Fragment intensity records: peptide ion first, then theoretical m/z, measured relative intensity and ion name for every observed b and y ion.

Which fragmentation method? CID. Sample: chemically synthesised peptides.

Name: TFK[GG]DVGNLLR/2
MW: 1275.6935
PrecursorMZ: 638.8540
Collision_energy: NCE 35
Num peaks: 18
249.123 4 b2
288.203 7 y2
401.287 6 y3
491.261 32 b3
514.796 5 y8^2+
515.330 100 y4
551.798 1 b9^2+
572.352 43 y5
588.330 11 y9^2+
606.288 22 b4
671.420 21 y6
705.357 15 b5
762.378 4 b6
786.447 52 y7
876.421 2 b7
989.505 5 b8
1028.585 19 y8
1102.589 8 b9

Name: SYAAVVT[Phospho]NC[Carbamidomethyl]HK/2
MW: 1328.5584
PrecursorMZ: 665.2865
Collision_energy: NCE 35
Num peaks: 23
251.103 39 b2
284.172 9 y2
322.140 72 b3
393.177 65 b4
419.668 5 y6^2+
444.202 21 y3
469.202 9 y7^2+
492.245 67 b5
504.720 64 y8^2+
540.239 97 y9^2+
558.245 70 y4
591.314 16 b6
592.234 9 b10^2+
621.771 14 y10^2+
739.259 66 y5
772.328 2 b7
838.328 100 y6
886.371 2 b8
937.396 53 y7
1008.433 26 y8
1046.401 3 b9
1079.470 16 y9
1183.460 17 b10

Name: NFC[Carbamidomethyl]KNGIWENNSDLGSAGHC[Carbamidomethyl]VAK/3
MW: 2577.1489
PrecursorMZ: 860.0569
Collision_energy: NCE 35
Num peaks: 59
262.119 2 b2
307.658 2 y5^2+
317.218 5 y3
371.687 5 y7^2+
415.203 4 y8^2+
417.700 1 b7^2+
422.149 13 b3
443.714 10 y9^2+
477.249 16 y4
500.256 20 y10^2+
510.740 2 b8^2+
550.244 5 b4
557.769 6 y11^2+
575.261 5 b9^2+
601.285 11 y12^2+
614.308 14 y5
632.282 7 b10^2+
658.307 11 y13^2+
664.287 11 b5
671.329 45 y6
689.304 8 b11^2+
715.328 28 y14^2+
721.309 7 b6
732.820 8 b12^2+
742.366 37 y7
779.849 21 y15^2+
790.333 13 b13^2+
829.398 52 y8
834.393 36 b7
846.875 11 b14^2+
872.889 15 y16^2+
875.386 2 b15^2+
886.420 100 y9
918.902 3 b16^2+
929.431 9 y17^2+
954.421 6 b17^2+
957.942 35 y18^2+
982.931 4 b18^2+
999.504 31 y10
1014.963 55 y19^2+
1020.472 20 b8
1051.461 16 b19^2+
1079.011 37 y20^2+
1114.531 31 y11
1131.476 10 b20^2+
1149.515 15 b9
1159.026 54 y21^2+
1181.010 27 b21^2+
1201.563 19 y12
1216.529 27 b22^2+
1232.560 2 y22^2+
1263.557 6 b10
1315.606 9 y13
1377.600 5 b11
1429.649 8 y14
1464.632 2 b12
1579.659 12 b13
1692.744 4 b14
1744.771 1 y16

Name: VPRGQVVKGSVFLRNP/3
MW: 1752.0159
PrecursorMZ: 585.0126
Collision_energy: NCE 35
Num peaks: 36
197.128 1 b2
269.658 2 b5^2+
319.193 5 b6^2+
323.687 2 y5^2+
353.230 6 b3
368.727 4 b7^2+
373.221 2 y6^2+
386.215 12 y3
410.251 2 b4
432.774 9 b8^2+
445.248 1 y8^2+
461.285 18 b9^2+
499.299 21 y4
504.801 18 b10^2+
509.296 32 y9^2+
538.310 12 b5
554.335 35 b11^2+
558.830 9 y10^2+
627.870 11 b12^2+
637.378 37 b6
646.367 59 y5
672.393 1 y12^2+
684.411 10 b13^2+
700.904 3 y13^2+
736.446 100 b7
745.436 23 y6
762.462 19 b14^2+
778.955 2 y14^2+
819.484 47 b15^2+
827.481 2 y15^2+
832.468 20 y7
864.541 12 b8
889.489 82 y8
921.563 1 b9
1008.595 1 b10
1017.584 12 y9

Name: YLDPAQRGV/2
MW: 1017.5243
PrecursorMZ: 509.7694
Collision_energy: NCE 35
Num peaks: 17
277.155 37 b2
314.182 7 y6^2+
331.209 6 y3
371.696 28 y7^2+
392.182 67 b3
422.719 3 b7^2+
428.238 2 y8^2+
451.230 9 b8^2+
459.267 5 y4
530.305 3 y5
560.271 2 b5
627.357 100 y6
688.330 3 b6
742.384 99 y7
844.431 1 b7
855.468 2 y8
901.453 1 b8

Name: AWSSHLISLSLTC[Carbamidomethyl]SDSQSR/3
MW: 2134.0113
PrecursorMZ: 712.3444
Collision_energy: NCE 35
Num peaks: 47
239.124 2 y4^2+
258.124 12 b2
262.151 19 y2
285.127 4 b5^2+
296.638 8 y5^2+
340.154 10 y6^2+
341.669 4 b6^2+
390.210 10 y3
398.211 4 b7^2+
420.169 8 y7^2+
432.188 10 b4
441.727 13 b8^2+
470.693 27 y8^2+
477.242 25 y4
498.269 12 b9^2+
527.235 23 y9^2+
541.785 37 b10^2+
569.247 15 b5
570.751 17 y10^2+
592.269 40 y5
598.327 31 b11^2+
627.293 27 y11^2+
648.851 73 b12^2+
670.809 31 y12^2+
679.301 56 y6
682.331 21 b6
727.351 10 y13^2+
728.866 8 b13^2+
772.382 15 b14^2+
783.893 12 y14^2+
795.415 25 b7
829.896 33 b15^2+
839.331 100 y7
852.423 6 y15^2+
873.412 33 b16^2+
882.447 17 b8
937.441 73 b17^2+
939.455 17 y17^2+
940.379 73 y8
980.957 33 b18^2+
995.531 38 b9
1032.494 8 y18^2+
1053.463 17 y9
1082.563 25 b10
1140.495 12 y10
1195.647 10 b11
1296.695 8 b12

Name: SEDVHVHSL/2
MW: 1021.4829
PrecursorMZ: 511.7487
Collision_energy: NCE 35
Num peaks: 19
217.082 29 b2
219.134 29 y2
296.664 4 y5^2+
332.109 52 b3
346.198 10 y6^2+
356.193 30 y3
402.685 45 b7^2+
403.711 63 y7^2+
431.177 13 b4
446.201 85 b8^2+
455.261 100 y4
468.233 8 y8^2+
568.236 33 b5
592.320 58 y5
667.305 23 b6
691.389 22 y6
804.363 50 b7
806.416 55 y7
891.396 2 b8

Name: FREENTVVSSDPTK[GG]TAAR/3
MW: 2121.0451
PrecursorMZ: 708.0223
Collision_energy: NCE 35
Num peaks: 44
246.156 2 y2
304.177 2 b2
317.193 5 y3
330.693 2 y5^2+
381.217 3 y6^2+
389.180 8 b6^2+
418.241 17 y4
429.743 100 y7^2+
433.219 3 b3
438.714 8 b7^2+
487.257 10 y8^2+
488.248 6 b8^2+
530.773 8 y9^2+
531.764 6 b9^2+
562.262 4 b4
574.289 22 y10^2+
575.280 1 b10^2+
623.823 12 y11^2+
632.794 7 b11^2+
660.379 10 y5
673.357 3 y12^2+
676.305 9 b5
681.320 3 b12^2+
723.881 1 y13^2+
731.844 1 b13^2+
761.426 10 y6
777.353 17 b6
780.902 1 y14^2+
845.424 2 y15^2+
852.913 5 b14^2+
858.479 75 y7
876.421 49 b7
903.437 5 b15^2+
909.945 1 y16^2+
938.955 2 b16^2+
973.506 18 y8
974.474 10 b17^2+
975.489 42 b8
1060.538 12 y9
1062.521 7 b9
1147.570 22 y10
1149.553 6 b10
1246.639 12 y11
1264.580 29 b11